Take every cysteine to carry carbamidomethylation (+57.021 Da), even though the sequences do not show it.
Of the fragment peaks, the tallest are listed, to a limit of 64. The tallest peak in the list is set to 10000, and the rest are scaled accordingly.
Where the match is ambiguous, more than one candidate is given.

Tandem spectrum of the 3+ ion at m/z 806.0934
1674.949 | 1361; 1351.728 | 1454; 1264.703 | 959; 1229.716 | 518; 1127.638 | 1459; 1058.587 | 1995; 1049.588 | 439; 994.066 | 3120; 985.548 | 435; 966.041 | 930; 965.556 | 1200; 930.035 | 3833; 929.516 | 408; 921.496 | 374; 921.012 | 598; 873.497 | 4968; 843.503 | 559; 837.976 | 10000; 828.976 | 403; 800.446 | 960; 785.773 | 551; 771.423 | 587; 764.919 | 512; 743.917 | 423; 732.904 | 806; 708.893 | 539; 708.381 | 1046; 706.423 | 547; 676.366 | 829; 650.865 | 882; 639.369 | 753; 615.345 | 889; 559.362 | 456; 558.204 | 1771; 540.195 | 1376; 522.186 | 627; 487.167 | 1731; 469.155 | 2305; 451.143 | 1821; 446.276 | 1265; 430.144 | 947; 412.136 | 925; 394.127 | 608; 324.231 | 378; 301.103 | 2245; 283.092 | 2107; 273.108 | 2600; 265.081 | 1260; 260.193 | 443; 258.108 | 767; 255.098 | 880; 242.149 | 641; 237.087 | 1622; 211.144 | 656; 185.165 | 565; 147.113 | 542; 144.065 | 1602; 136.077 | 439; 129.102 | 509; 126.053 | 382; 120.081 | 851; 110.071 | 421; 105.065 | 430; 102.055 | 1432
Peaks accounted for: y1 = 147.11, y2 = 260.19, y3 = 446.28, y4 = 559.36, y5 = 706.42, y9 = 1127.64, y10 = 1264.70, y11 = 1351.73, y11^2 = 676.37, y12^2 = 732.90, y14 = 1674.95, y14^2 = 837.98, y15^2 = 873.50, y16^2 = 930.04, y17^2 = 965.56, y18^2 = 994.07, y19^2 = 1058.59, b2 = 301.10, b3 = 430.14, b4 = 487.17, b5 = 558.20, y1-H2O = 129.10, y14-H2O^2 = 828.98, y18-NH3^2 = 985.55, y19-H2O^2 = 1049.59, b2-H2O = 283.09, b3-H2O = 412.14, b4-H2O = 469.16, b5-H2O = 540.20, a1 = 144.07, a2 = 273.11, PL internal = 211.14, GAL internal = 242.15, EGA internal = 258.11, Imm-E = 102.06, Imm-H = 110.07, Imm-F = 120.08
Match: (+42.01)-EEEGALAPLLSHGQVHFLWIK, probability 99%
Elemental formula: C113H170N28O31; Explained intensity: 75%; Bond coverage: 15 of 20; From protein: AP-1 complex subunit mu-2 (AP1M2, Q9Y6Q5); Position in protein: 41-61; Species: Homo sapiens; Observed mass: 2415.258 Da

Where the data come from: The material is from Homo sapiens. The protease here was trypsin. Spectra were acquired by HCD fragmentation.